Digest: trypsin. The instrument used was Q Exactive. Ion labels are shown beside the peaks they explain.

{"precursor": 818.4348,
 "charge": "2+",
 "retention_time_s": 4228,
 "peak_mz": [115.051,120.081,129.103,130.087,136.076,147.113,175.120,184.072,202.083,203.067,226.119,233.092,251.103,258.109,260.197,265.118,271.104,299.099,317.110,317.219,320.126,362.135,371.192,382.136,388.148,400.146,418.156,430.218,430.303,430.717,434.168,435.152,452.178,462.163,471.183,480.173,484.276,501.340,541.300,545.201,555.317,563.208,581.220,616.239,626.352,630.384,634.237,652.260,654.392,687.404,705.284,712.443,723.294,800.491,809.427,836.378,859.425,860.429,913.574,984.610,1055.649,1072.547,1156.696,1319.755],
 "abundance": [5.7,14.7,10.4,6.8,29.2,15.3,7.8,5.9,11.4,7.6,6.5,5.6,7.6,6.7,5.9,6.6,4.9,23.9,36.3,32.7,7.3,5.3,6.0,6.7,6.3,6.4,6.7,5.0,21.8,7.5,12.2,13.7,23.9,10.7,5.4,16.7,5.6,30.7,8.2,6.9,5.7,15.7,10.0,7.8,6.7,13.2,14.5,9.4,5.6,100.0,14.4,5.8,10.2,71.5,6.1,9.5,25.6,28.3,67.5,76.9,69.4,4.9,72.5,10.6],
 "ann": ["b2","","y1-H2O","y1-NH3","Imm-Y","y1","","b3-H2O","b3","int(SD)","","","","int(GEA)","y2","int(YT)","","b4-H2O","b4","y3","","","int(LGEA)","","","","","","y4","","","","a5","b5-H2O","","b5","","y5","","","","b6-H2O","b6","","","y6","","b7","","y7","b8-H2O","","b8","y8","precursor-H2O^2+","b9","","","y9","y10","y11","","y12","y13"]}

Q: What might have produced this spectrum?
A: GGSDYTAALLGEALGLK - 99%

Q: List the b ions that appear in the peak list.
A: b2, b3, b4, b5, b6, b7, b8 and b9.

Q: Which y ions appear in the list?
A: y1, y2, y3, y4, y5, y6, y7, y8, y9, y10, y11, y12 and y13.

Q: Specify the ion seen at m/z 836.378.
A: The peak at m/z 836.378 is b9: the first 9 residues (GGSDYTAAL), charge 1+.